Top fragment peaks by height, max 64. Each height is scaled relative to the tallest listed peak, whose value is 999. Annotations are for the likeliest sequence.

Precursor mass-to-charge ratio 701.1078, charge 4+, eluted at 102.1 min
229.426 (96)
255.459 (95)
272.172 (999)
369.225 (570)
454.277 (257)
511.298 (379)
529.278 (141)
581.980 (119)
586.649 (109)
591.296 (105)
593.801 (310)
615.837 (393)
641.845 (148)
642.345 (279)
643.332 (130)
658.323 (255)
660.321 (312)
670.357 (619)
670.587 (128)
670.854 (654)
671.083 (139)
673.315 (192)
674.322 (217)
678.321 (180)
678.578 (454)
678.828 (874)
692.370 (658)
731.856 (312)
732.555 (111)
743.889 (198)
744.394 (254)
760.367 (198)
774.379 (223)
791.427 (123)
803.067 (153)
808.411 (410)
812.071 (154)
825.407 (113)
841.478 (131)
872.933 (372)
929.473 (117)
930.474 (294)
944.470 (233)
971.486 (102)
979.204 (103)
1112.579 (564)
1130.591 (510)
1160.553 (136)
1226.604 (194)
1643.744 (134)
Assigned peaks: 272.172 -> y2; 369.225 -> y3; 641.845 -> y11++; 670.357 -> y12++; 670.854 -> y12++ M+1; 673.315 -> b6; 743.889 -> y13++; 744.394 -> y13++ M+1; 808.411 -> y14++; 872.933 -> y15++; 929.473 -> y16++; 944.470 -> b9
Proposed peptide: TTQQDVASLLEEFGPIESINM[Oxidation]IPPR [90%]
Mods: oxidation on M21; Monoisotopic mass: 2800.3953 Da; Mass error: +2.4 ppm; Matched intensity: 34%; Cleavages seen: 9 of 24; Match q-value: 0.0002; From protein: SR-related and CTD-associated factor 4 (Scaf4, Q7TSH6)

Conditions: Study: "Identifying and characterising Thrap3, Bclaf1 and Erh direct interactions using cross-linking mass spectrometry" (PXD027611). organism=Mus musculus. Conditions of this sample: strain: mouse embryonic stem cells; material: nuclear extract; treatment: DSSO cross-linking; extract: anti-ARID1A immunoprecipitation, high-pH reversed-phase fractionated. Proteolytic enzyme: trypsin. Peptides were fragmented with CID and the spectra were recorded on Orbitrap Fusion Lumos.